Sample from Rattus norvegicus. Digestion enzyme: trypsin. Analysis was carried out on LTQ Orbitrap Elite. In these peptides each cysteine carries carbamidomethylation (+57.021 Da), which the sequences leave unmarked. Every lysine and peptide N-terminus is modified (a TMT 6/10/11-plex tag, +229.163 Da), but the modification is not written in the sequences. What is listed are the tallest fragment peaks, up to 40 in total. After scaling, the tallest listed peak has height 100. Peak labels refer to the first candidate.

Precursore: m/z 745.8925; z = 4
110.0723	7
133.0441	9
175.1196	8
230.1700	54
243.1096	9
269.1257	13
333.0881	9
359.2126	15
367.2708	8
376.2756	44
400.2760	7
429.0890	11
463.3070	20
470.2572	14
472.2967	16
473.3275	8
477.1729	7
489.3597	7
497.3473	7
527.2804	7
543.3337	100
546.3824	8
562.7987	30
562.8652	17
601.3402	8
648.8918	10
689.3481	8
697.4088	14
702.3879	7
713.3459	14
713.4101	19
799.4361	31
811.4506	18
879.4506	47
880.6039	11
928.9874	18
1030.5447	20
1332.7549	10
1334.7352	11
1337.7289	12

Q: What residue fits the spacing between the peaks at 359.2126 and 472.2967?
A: A difference of 113.0841 is observed; it matches leucine or isoleucine (L/I), residue mass 113.0841.

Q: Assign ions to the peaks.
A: immonium C(cam) at 133.0441, cleaved tag at 230.1700, int NQ at 243.1096, int PGN at 269.1257, int CGD at 333.0881, b1 at 359.2126, y2^2+ at 367.2708, y1 at 376.2756, b2 at 472.2967, y4^2+ at 497.3473, b3 at 543.3337, y5^2+ at 562.8652, y7^2+ at 648.8918, b5 at 697.4088, y8^2+ at 713.4101, y10^2+ at 799.4361, b6 at 811.4506, y11^2+ at 879.4506, y3 at 880.6039, y12^2+ at 928.9874

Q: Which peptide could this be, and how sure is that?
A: EIAPGNQNAVCGDEGDMIFKK
Certainty: 0.99

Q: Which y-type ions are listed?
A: y1, y2, y3, y4, y5, y7, y8, y10, y11 and y12.

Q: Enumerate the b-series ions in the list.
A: b1, b2, b3, b5 and b6.